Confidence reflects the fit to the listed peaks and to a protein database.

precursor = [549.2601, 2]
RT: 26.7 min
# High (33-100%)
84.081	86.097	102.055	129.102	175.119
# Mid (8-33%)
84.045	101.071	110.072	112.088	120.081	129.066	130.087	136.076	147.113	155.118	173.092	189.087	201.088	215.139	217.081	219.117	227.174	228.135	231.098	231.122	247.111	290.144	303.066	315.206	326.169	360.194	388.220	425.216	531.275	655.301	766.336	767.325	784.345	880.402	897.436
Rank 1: AEIETEYSR, probability 99%
Chemical formula: C46H72N12O19 | Theoretical neutral mass: 1096.5037 Da | Precursor mass error: +1.8 ppm | Explained intensity: 47% | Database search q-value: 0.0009 | Taxon: Homo sapiens | Order not fixed by the main ion series: A1-E2, T5-E6, Y7-S8
Peak assignments: 84.045 = imm E-H2O; 86.097 = imm L/I; 102.055 = imm E; 112.088 = imm R-NH3; 136.076 = imm Y; 173.092 = a2; 175.119 = y1; 201.088 = b2; 425.216 = y3; 655.301 = y5; 766.336 = y6-H2O; 767.325 = y6-NH3; 784.345 = y6; 880.402 = y7-NH3; 897.436 = y7

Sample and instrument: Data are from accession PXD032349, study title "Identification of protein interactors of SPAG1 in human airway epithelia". The sample comes from Homo sapiens. Enzyme: trypsin. The measurements used Q Exactive HF as the mass spectrometer and HCD for fragmentation.